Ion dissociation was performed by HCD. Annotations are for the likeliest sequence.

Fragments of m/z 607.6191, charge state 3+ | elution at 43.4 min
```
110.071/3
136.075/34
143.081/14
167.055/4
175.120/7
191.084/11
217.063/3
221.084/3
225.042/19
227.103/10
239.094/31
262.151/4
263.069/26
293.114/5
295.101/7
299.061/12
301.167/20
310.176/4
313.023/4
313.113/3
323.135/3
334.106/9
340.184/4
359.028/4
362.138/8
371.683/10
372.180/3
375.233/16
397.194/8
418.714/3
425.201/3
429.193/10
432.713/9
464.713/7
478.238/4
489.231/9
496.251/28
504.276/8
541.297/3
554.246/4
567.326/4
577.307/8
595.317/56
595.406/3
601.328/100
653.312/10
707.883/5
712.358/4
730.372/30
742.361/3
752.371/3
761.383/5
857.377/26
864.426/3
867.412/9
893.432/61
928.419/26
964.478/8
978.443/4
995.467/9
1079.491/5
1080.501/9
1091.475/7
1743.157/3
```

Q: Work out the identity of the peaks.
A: 110.07 -> imm. H, 136.08 -> imm. Y, 175.12 -> y1, 227.10 -> internal EP, 262.15 -> y2, 263.07 -> internal M[+15.9949]D, 293.11 -> internal YE, 301.17 -> y5++, 334.11 -> internal M[+15.9949]DA, 340.18 -> internal PEI, 362.14 -> internal VM[+15.9949]D, 371.68 -> b7++, 375.23 -> y3, 429.19 -> b8++, 464.71 -> b9++, 478.24 -> b5-H2O, 496.25 -> b5, 504.28 -> y4, 567.33 -> a6, 577.31 -> b6-H2O, 595.32 -> b6, 601.33 -> y5, 712.36 -> y6-H2O, 730.37 -> y6, 742.36 -> b7, 857.38 -> b8, 893.43 -> y7, 928.42 -> b9, 964.48 -> y8, 1079.49 -> y9, 1091.48 -> b10

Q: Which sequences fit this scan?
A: HSGTLVM[+15.9949]DAYEPEISR
P(correct): 0.99
Alternatives: none in contention

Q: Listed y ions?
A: y1, y2, y3, y4, y5, y6, y7, y8 and y9.

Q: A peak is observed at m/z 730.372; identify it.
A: m/z 730.372 is identified as y6, representing the last 6 residues (EPEISR), charge 1+.

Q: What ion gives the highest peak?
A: The ion observed at m/z 601.328 is y5. It represents the last 5 residues (PEISR), charge 1+.